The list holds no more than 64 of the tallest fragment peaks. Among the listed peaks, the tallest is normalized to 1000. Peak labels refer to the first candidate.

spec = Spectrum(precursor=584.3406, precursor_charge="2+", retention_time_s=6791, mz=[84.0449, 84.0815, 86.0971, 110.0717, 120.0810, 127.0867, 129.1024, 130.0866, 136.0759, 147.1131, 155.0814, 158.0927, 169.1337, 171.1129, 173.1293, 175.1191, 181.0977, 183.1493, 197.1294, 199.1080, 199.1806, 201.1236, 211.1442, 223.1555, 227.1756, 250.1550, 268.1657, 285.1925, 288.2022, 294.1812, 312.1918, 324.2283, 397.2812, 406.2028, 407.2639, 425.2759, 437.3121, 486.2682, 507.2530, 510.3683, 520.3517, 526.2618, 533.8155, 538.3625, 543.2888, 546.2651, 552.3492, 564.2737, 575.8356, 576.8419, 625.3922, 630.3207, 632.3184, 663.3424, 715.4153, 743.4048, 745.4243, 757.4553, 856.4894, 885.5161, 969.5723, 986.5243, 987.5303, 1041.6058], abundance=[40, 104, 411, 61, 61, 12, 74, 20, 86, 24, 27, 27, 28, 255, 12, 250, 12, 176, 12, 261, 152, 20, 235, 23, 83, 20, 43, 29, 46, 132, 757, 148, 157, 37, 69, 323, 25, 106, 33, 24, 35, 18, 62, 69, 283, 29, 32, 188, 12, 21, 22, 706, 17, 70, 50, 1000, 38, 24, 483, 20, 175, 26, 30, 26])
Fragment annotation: 175.1191 y1 | 486.2682 y4 | 543.2888 y5 | 630.3207 y6 | 743.4048 y7 | 856.4894 y8 | 969.5723 y9 | 533.8155 y10++ | 199.1080 b2 | 312.1918 b3 | 425.2759 b4 | 538.3625 b5 | 625.3922 b6 | 158.0927 y1-NH3 | 526.2618 y5-NH3 | 181.0977 b2-H2O | 294.1812 b3-H2O | 407.2639 b4-H2O | 520.3517 b5-H2O | 171.1129 a2 | 397.2812 a4 | 510.3683 a5 | 127.0867 internal-GP-CO | 155.0814 internal-GP | 169.1337 internal-PV-CO | 173.1293 internal-IS-CO | 183.1493 internal-PL-CO | 197.1294 internal-PV | 199.1806 internal-LI-CO | 201.1236 internal-IS | 211.1442 internal-PL | 227.1756 internal-LI | 324.2283 internal-PLI | 437.3121 internal-PLII | 86.0971 imm L/I
Likeliest peptide: TPLIISGPVDR
Conf.: very high, 99%
PTMs: none; Elemental formula: C52H90N14O16; Monoisotopic mass: 1166.6659 Da; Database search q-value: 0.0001; Precursor neutral mass: 1166.667 Da; Order taken from the database: P8-D10

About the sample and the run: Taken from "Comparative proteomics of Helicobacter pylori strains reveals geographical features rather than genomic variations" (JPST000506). The digest was prepared with trypsin.